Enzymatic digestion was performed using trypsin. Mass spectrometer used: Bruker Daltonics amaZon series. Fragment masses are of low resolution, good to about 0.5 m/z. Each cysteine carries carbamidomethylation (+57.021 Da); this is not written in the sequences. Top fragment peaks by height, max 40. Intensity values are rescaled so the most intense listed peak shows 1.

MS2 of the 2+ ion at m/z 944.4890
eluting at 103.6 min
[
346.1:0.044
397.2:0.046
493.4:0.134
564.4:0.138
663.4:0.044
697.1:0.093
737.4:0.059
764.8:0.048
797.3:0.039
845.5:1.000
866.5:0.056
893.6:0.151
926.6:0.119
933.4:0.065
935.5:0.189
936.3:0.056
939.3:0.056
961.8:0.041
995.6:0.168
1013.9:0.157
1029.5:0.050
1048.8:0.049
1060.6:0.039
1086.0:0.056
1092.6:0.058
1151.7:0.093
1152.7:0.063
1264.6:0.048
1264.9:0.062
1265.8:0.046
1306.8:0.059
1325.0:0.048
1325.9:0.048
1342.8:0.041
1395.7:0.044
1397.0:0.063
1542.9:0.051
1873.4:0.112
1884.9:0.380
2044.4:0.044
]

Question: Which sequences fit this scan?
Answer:
1. VVPAEKLEEETVAFAQK (0.99)

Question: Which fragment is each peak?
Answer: y15++ at 845.5, p-H2O++ at 935.5, b9+ at 995.6, y8+ at 893.6, y5+ at 564.4, y4+ at 493.4, y12++ at 697.1, y10+ at 1151.7, y10+ isotope at 1152.7, y11+ at 1264.9, b12-H2O+ at 1306.8, b7+ at 737.4, b8+ at 866.5, b14+ at 1542.9, y11+ isotope at 1265.8, y3+ at 346.1, y6+ at 663.4, b13+ at 1395.7, y14++ at 797.3

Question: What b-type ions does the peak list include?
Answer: b7, b8, b9, b13 and b14.